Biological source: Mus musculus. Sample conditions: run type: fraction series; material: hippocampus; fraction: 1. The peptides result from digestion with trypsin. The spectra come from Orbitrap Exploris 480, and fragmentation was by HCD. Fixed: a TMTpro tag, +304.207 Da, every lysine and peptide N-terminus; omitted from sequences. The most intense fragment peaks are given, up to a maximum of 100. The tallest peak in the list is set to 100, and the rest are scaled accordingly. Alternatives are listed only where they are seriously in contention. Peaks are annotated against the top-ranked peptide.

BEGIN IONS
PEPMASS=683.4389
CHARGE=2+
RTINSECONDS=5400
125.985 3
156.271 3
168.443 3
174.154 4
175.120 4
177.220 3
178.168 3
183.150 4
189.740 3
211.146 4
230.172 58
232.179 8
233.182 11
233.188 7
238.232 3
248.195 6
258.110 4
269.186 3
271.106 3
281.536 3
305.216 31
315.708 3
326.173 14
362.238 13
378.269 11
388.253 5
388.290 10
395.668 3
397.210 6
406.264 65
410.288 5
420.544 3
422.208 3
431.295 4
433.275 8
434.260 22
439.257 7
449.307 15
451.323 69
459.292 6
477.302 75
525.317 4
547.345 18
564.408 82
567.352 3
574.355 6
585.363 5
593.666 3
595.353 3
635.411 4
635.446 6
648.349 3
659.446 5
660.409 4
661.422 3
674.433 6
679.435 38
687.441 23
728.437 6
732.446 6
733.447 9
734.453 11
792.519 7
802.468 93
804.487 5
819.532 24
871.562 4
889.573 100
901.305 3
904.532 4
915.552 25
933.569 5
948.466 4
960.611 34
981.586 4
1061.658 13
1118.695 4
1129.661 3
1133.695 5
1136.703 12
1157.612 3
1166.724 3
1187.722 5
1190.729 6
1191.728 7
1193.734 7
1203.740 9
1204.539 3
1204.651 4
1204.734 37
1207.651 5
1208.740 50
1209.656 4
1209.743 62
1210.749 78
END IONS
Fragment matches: y1 at 451.323, y2 at 564.408, y3 at 679.435, y4 at 792.519, y5 at 889.573, y6 at 960.611, b1 at 406.264, b2 at 477.302, b3 at 574.355, b4 at 687.441, b5 at 802.468, b6 at 915.552, y3-H2O at 661.422, y4-NH3++ at 388.253, y5-H2O at 871.562, b2-H2O at 459.292, a1 at 378.269, a2 at 449.307, a4 at 659.446, p-H2O++ at 674.433, int. PL-CO at 183.150, int. PL at 211.146, int. PLD at 326.173, int. APLD at 397.210, int. PLDL at 439.257, cleaved tag at 305.216
Best candidate: TAPLDLK (0.99)
Chemical formula: C50[13C]14H110N10[15N]4O17
Protein: Histamine N-methyltransferase (Hnmt, Q91VF2)
Position in protein: 254-260
Measured neutral mass: 1364.863 Da
Order not shown by the fragments: none